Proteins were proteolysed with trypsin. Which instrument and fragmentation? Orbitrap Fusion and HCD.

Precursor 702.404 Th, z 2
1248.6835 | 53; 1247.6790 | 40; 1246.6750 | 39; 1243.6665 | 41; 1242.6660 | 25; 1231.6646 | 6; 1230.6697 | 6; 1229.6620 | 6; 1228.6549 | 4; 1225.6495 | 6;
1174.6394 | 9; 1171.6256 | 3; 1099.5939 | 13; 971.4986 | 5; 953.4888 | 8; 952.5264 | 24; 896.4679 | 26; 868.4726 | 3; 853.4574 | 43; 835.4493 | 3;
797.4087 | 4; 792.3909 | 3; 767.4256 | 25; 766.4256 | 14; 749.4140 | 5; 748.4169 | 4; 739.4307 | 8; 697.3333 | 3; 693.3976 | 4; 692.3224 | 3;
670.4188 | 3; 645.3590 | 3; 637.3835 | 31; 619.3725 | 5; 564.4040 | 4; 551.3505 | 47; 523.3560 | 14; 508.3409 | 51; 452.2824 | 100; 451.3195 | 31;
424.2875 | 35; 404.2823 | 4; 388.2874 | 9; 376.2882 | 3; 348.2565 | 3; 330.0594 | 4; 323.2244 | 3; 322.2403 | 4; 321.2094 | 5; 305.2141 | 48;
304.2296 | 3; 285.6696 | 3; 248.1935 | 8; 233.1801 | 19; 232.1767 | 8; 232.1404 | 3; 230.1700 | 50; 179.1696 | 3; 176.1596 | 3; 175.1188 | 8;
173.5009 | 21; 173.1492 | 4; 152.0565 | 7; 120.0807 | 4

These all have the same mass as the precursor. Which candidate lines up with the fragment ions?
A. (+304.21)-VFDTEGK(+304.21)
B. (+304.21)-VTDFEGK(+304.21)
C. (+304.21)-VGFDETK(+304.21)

A: (+304.21)-VFDTEGK(+304.21).

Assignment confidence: 95%
Matched peaks:
120.0807 F immonium
305.2141 intact tag
376.2882 a_1
404.2823 b_1
451.3195 y_1
508.3409 y_2
523.3560 a_2
551.3505 b_2
619.3725 y_3-H2O
637.3835 y_3
693.3976 precursor-H2O 2+
739.4307 a_4
749.4140 b_4-H2O
767.4256 b_4
835.4493 y_5-H2O
853.4574 y_5
868.4726 a_5
896.4679 b_5
953.4888 b_6